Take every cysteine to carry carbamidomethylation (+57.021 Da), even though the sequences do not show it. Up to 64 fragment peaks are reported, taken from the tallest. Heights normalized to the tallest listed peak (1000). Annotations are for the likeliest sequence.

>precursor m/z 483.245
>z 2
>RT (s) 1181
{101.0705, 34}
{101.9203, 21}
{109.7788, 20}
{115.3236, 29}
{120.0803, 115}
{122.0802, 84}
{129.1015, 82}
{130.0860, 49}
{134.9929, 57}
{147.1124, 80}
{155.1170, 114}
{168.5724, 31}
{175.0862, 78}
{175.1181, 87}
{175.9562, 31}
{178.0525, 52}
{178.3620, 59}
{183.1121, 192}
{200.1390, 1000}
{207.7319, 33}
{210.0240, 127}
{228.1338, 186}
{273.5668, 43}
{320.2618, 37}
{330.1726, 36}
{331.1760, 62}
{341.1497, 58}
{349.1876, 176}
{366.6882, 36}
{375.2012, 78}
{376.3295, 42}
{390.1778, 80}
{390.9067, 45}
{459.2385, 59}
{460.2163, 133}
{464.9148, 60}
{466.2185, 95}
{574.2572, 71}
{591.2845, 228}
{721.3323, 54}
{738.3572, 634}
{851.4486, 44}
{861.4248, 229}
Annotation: immonium Q = 101.0705 | immonium F = 120.0803 | y1-H2O = 129.1015 | y1-NH3 = 130.0860 | y1 = 147.1124 | a2 = 200.1390 | b2 = 228.1338 | y2-H2O = 331.1760 | y2 = 349.1876 | b3 = 375.2012 | internal-FNQ = 390.1778 | y3-NH3 = 460.2163 | y4-NH3 = 574.2572 | y4 = 591.2845 | y5-NH3 = 721.3323 | y5 = 738.3572 | y6 = 851.4486
First choice: NLFNQW[+15.9949]K (90%)
Theoretical neutral mass: 964.4767 Da | Bond coverage: 5 of 6 | Protein match: A-kinase anchor protein 4 (AKAP4, Q5JQC9) | Location: 410-416 | Protein's organism: Homo sapiens | Order taken from the database: N4-Q5

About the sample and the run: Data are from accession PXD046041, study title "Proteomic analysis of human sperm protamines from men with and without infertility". Species sampled: Homo sapiens. Experimental condition: material: sperm; extract: acid-extracted protamines, gel bands of protamine 1 and 2. Digestion enzyme: trypsin. Instrument = Orbitrap Fusion Lumos.